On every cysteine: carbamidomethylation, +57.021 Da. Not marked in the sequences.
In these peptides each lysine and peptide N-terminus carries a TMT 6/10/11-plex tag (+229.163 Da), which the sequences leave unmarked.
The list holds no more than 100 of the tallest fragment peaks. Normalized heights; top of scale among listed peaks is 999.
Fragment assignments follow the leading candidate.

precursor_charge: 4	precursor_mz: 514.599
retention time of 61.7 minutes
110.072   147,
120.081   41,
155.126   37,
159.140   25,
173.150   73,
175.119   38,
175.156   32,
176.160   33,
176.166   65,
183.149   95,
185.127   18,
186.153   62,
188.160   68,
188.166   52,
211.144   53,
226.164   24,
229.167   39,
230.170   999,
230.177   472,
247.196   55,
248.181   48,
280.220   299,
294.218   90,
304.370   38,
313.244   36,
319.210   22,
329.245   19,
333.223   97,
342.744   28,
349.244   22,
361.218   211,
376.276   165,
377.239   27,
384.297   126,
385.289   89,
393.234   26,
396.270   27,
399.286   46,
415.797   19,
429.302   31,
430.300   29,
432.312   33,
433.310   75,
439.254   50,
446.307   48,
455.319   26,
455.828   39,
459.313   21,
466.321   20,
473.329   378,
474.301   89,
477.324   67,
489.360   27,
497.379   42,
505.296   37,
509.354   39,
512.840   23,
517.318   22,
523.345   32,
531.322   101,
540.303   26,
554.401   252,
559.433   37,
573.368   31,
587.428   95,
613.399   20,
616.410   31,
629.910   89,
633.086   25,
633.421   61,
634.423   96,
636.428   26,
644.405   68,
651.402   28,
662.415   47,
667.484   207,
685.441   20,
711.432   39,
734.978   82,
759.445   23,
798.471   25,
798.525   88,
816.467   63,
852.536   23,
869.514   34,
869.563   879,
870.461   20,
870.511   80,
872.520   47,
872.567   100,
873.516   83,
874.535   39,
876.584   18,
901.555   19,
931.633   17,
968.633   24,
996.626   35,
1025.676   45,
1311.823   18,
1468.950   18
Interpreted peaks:
- 230.170: tag ion
- 294.218: b1^2
- 342.744: b2^2
- 376.276: y1
- 399.286: b3^2
- 415.797: y3^2
- 455.319: y2-18
- 455.828: b4^2
- 466.321: y4^2
- 473.329: y2
- 559.433: a1
- 573.368: y6^2
- 587.428: b1
- 613.399: b7^2
- 629.910: y7^2
- 734.978: y9^2
- 931.633: y4
- 1025.676: b5
- 1468.950: y9
Candidate: KPILDVTKPK, 99%
PTMs: only the fixed ones
Explained intensity: 28%
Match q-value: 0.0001
Protein's organism: Homo sapiens
Neutral mass: 2054.367 Da
Order not fixed by the main ion series: none

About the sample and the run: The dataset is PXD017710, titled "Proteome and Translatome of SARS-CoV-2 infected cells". Organism: Homo sapiens. Conditions of this sample: run type: fraction series; material: cells; fraction: 8. The proteins had been digested by trypsin. The mass spectrometer used was Q Exactive HF, with HCD as the fragmentation method.